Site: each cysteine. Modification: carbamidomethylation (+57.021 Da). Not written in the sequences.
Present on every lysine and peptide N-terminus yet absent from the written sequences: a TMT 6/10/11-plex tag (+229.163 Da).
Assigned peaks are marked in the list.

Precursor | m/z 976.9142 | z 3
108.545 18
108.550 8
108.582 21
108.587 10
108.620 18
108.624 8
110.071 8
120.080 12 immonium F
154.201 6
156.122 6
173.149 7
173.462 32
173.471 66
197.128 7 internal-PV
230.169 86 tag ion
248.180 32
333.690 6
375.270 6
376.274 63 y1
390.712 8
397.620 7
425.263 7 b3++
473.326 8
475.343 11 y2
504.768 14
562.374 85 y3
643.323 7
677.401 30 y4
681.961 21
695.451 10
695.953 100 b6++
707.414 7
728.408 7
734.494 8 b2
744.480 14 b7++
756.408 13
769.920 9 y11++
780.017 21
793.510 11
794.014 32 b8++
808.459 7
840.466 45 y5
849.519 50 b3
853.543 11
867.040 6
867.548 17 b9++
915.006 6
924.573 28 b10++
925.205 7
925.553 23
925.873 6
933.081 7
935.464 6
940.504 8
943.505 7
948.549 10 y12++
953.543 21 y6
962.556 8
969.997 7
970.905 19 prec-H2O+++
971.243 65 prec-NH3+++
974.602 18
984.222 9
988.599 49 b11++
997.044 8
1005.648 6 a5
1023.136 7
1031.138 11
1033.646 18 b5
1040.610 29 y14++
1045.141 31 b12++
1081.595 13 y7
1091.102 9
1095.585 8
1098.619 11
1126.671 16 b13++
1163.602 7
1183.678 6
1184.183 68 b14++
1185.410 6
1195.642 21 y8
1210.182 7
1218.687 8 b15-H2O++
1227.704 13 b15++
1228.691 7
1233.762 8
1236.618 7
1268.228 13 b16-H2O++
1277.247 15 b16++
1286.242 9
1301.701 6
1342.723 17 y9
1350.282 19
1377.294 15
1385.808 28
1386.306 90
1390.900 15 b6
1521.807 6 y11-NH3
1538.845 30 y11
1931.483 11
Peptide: FKDALKPVFNQLYDSVK
P(correct): 99%
Formula: C127[13C]16H226N26[15N]4O34; Calculated mass: 2927.7296 Da; Error: -3.0 ppm; Intensity explained: 58%; Cleavages seen: 14 of 16; Stretches of unproven order: F1-K2, A4-L5

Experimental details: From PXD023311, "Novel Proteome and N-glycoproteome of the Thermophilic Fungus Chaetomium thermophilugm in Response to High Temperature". Species: Thermochaetoides thermophila. The sample: strain: CGMCC 3.17990; material: mycelium; medium: CCM medium; time: 3 days growth; temperature: 30, 50 and 55 °C mixed in one TMT set; fraction: 14. The digestion used trypsin. Acquired on Q Exactive Plus with HCD.